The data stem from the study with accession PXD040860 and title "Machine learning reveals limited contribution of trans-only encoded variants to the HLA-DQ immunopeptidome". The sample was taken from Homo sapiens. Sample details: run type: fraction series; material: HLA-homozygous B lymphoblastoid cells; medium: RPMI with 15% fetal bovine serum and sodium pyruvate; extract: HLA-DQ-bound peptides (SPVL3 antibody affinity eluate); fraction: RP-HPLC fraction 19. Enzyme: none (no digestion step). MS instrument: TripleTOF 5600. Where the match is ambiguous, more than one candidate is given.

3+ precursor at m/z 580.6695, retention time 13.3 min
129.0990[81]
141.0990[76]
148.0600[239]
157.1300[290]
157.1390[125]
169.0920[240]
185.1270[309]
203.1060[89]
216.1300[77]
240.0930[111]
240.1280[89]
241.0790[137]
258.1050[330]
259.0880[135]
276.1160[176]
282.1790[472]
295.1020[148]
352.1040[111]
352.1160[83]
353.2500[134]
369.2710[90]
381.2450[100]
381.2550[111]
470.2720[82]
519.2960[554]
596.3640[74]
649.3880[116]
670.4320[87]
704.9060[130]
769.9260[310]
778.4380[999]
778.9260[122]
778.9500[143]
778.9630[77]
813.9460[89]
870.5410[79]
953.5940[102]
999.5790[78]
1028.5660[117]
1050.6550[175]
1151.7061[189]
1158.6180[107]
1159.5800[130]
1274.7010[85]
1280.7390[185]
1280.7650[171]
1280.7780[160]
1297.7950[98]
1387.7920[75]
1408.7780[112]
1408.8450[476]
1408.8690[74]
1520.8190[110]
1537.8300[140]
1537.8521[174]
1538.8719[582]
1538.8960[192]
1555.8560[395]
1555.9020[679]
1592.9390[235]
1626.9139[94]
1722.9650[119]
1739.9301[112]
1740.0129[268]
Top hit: IAPALVSKKLNVTEQE - probable
Calculated monoisotopic mass: 1738.9829 Da
Precursor error: +2.2 ppm
Intensity explained: 44%
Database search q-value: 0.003
Organism: Homo sapiens
Order not shown by the fragments: V6-E14
Identified fragments:
148.0600: y1
185.1270: b2
258.1050: y2-H2O
259.0880: y2-NH3
276.1160: y2
282.1790: b3
519.2960: y14^3+
769.9260: y14-NH3^2+
778.4380: y14^2+
813.9460: y15^2+
1158.6180: y10-NH3
1274.7010: y11
1387.7920: y12
1537.8521: y14-H2O
1538.8719: y14-NH3
1555.8560: y14
1592.9390: b15
1626.9139: y15